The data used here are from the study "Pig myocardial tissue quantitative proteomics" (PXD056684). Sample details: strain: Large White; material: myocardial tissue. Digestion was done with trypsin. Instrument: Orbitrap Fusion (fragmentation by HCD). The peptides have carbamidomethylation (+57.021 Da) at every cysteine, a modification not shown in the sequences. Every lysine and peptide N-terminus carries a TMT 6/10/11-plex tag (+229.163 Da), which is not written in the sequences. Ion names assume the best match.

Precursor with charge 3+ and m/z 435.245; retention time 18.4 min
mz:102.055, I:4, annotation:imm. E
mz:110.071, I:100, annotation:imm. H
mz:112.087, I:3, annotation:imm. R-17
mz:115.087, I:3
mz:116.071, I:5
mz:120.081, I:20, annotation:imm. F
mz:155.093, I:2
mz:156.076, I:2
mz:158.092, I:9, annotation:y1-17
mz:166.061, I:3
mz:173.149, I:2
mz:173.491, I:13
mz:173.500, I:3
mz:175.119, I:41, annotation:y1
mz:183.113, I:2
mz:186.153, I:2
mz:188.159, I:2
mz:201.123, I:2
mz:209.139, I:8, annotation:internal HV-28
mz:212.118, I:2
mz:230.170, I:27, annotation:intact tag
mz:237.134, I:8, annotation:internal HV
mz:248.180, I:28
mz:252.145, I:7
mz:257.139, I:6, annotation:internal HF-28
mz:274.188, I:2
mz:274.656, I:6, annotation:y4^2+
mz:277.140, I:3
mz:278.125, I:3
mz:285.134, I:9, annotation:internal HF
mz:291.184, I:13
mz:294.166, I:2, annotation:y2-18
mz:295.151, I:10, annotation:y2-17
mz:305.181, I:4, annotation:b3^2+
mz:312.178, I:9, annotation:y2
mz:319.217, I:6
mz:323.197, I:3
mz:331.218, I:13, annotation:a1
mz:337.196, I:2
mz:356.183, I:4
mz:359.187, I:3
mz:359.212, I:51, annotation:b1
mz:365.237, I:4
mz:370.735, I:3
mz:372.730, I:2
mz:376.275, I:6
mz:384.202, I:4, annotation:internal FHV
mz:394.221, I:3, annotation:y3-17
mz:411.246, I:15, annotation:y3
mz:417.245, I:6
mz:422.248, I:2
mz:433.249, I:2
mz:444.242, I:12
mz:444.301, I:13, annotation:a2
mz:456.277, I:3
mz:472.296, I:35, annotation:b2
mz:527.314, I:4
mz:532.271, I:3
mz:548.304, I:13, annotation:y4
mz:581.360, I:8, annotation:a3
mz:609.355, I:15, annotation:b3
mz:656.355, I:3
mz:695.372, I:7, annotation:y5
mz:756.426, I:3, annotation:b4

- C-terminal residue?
  Residue: arginine (R).

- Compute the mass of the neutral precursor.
  1302.713 Da; that is (m/z − 1.00728) times 3.

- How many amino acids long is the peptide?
  It contains 8 residues.

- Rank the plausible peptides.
  * EIHFHVHR, very high